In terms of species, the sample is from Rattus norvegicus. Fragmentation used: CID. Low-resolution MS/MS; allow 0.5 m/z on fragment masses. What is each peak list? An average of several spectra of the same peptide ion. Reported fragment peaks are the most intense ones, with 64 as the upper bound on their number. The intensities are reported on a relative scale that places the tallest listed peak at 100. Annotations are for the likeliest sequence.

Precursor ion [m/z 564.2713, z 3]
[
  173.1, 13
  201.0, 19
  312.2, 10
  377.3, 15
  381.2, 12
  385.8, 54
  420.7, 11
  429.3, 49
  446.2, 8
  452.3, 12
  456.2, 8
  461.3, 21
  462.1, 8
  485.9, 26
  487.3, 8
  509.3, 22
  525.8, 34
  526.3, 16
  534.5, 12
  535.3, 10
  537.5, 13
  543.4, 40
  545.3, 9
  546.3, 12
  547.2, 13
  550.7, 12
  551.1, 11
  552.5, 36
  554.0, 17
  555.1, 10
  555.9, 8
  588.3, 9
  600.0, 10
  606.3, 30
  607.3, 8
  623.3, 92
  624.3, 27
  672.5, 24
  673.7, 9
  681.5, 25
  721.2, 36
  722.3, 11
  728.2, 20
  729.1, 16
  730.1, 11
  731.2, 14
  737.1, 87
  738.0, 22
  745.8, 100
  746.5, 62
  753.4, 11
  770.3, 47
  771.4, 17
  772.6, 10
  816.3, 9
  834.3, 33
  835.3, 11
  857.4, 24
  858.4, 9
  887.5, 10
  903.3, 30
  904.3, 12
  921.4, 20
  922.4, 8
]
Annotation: {"y3": 381.2, "y4": 509.3, "y5": 623.3, "y6": 770.3, "y6++": 385.8, "y7": 857.4, "y7++": 429.3, "y8++": 485.9, "y9++": 543.4, "y10++": 600.0, "y11++": 681.5, "y12++": 745.8, "b2": 201.0, "b5": 606.3, "b6": 721.2, "b7": 834.3, "b8": 921.4, "b8++": 461.3, "b5-H2O": 588.3, "b9-H2O++": 525.8, "a2": 173.1, "b3-H2O or y5++": 312.2, "b5 iso1": 607.3, "y5 iso1": 624.3, "b6 iso1": 722.3, "y6 iso1": 771.4, "b7 iso1": 835.3, "y7 iso1": 858.4, "b8 iso1": 922.4}
Candidate: SLEYLDLSFNQM[Oxidation]SK
Estimated confidence: high
Mods: oxidation on M12 | Formula: C74H115N17O26S | Calculated monoisotopic mass: 1689.7920 Da | Matched intensity: 58% | Cleavages seen: 10 of 13 | Protein match: Lumican (Lum, P51886) | Location: 185-198 | Taxon: Rattus norvegicus | Order not fixed by the main ion series: S1-L2, M12-K14